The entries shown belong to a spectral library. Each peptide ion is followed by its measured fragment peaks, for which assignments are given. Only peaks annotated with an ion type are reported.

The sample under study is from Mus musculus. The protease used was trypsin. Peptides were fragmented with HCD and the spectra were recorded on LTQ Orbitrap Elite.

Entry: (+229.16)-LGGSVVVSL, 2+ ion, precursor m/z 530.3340
132.102 20 y1+
201.123 9 y2-H2O+
219.135 27 y2+
230.171 50 tag ion
315.260 14 a1+
343.255 17 b1+
400.276 7 b2+
457.300 11 b3+
516.337 13 y5+
526.315 10 b4-H2O+
544.330 100 b4+
813.538 5 a7+
841.536 10 b7+
Chance of being right: 0.99

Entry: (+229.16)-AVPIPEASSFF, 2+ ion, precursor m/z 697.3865
120.081 56 imm(F)
166.086 6 y1+
183.150 4 internal PI-CO
199.107 12 internal PE-CO
207.113 12 internal SF-CO
211.144 2 internal PI
227.103 38 internal PE
230.170 15 tag ion
235.107 2 internal SF
273.213 8 a1+
298.139 20 internal PEA
301.208 24 b1+
313.154 5 y2+
372.282 11 a2+
385.171 3 internal PEAS
400.276 63 b2+
497.328 14 b3+
582.419 21 a4+
610.413 100 b4+
Chance of being right: 0.90